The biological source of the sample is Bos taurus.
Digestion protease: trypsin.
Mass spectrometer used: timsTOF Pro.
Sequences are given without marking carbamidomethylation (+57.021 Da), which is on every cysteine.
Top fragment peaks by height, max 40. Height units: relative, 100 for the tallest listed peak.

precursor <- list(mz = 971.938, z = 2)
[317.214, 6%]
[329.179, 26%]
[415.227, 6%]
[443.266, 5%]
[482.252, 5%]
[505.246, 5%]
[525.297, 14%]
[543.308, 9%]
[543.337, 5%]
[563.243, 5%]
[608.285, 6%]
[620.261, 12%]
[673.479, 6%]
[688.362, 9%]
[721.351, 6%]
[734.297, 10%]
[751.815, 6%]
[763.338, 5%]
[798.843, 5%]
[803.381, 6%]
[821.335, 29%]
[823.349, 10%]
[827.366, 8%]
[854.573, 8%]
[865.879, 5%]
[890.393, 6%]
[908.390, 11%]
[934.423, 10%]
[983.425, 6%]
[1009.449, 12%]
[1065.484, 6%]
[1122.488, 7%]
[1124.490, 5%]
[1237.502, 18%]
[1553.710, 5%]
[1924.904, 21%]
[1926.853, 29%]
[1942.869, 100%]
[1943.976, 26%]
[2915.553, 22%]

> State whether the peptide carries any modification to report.
Yes, modified as follows: oxidation on M16.

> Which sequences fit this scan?
TLNLTYDGMLSNDGGM[Oxidation]PK
Match confidence: 0.99
Next best: none close

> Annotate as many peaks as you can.
  505.246 y5
  620.261 y6
  734.297 y7
  821.335 y8
  934.423 y9
  1065.484 y10
  1122.488 y11
  1237.502 y12
  329.179 b3
  543.308 b5
  1009.449 b9
  798.843 y15-H2O^2
  525.297 b5-H2O
  688.362 b6-H2O
  803.381 b7-H2O
  1942.869 prec

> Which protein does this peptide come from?
MAGE domain-containing protein (LOC508073, G3MYS0), residues 192 to 209.

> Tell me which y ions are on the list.
y5, y6, y7, y8, y9, y10, y11 and y12.

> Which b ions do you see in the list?
b3, b5 and b9.